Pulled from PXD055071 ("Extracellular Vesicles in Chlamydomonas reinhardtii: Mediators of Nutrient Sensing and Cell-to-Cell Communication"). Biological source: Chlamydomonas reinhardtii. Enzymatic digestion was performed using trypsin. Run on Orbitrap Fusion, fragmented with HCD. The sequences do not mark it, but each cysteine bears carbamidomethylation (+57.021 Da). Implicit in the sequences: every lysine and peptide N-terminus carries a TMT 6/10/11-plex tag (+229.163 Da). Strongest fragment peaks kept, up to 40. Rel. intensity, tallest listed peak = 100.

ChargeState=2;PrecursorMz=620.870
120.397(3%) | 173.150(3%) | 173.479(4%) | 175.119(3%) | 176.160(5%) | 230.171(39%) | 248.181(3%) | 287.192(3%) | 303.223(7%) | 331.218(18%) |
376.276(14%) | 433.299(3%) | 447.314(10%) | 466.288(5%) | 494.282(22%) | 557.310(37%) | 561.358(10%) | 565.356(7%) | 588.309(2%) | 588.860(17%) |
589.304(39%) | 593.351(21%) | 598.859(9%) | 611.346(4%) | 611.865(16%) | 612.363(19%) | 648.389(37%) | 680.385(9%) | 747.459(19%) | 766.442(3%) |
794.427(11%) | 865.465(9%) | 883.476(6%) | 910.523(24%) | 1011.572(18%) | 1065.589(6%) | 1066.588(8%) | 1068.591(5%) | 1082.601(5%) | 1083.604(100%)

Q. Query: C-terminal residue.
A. Lysine (K).

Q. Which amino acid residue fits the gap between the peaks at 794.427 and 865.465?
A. It works out to 71.038, which fits alanine (A) (residue mass 71.037).

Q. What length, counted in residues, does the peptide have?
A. Residues: 7.

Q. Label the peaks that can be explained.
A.
ion	m/z
y1 +K	376.276
y2 +A	447.314
y3 +N	561.358
y4 +S	648.389
y5 +V	747.459
y6 +Y	910.523
b1 +T	331.218
b2 +Y	494.282
b3 +V	593.351
b4 +S	680.385
b5 +N	794.427
b6 +A	865.465
a1	303.223
a2	466.288
a3	565.356
precursor-H2O^2	611.865
precursor-NH3^2	612.363
intact tag	230.171

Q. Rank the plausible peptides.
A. {"TYVSNAK": 0.99}